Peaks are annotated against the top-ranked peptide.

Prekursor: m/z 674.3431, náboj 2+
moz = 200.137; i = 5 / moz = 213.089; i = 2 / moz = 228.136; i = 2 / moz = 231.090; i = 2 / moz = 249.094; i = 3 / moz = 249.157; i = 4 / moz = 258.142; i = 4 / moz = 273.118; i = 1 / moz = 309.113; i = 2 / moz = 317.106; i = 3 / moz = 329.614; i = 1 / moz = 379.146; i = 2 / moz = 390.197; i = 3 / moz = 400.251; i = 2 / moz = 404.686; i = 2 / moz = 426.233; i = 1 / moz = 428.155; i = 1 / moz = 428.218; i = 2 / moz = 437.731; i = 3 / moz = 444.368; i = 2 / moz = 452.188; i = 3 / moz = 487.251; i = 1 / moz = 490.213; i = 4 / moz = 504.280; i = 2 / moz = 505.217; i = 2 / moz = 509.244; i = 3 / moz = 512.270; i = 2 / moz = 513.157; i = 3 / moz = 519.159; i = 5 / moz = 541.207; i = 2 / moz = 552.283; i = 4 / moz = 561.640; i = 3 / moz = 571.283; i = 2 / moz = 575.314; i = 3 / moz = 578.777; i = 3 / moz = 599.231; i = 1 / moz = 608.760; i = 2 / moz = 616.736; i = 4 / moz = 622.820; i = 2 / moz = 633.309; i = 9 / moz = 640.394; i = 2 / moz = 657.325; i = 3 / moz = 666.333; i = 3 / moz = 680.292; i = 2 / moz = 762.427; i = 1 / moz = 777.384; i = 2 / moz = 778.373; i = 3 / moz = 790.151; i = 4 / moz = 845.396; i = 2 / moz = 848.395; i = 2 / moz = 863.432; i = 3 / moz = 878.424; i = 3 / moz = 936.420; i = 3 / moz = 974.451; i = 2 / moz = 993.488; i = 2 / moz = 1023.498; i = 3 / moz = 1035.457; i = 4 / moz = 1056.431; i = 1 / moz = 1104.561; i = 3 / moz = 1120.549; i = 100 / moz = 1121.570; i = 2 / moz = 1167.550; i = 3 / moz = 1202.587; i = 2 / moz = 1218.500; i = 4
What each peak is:
  200.137 a2
  228.136 b2
  258.142 y2-17
  390.197 y3
  505.217 y4
  633.309 y5
  1023.498 y8
  1120.549 y9
Peptide call: NLPDFKKDDQK
Est. probability: 0.70
Observed mass: 1346.672 Da

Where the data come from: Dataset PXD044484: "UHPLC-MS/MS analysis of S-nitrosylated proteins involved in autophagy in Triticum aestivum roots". The sample was sourced from Triticum aestivum. Sample details: strain: Kazanskaya Yubileinaya; material: root tips; extract: water-soluble proteins, in-gel trypsin digest of excised gel band. Enzymatic digestion was performed using trypsin. Measurements were performed with timsTOF Pro 2 as the instrument.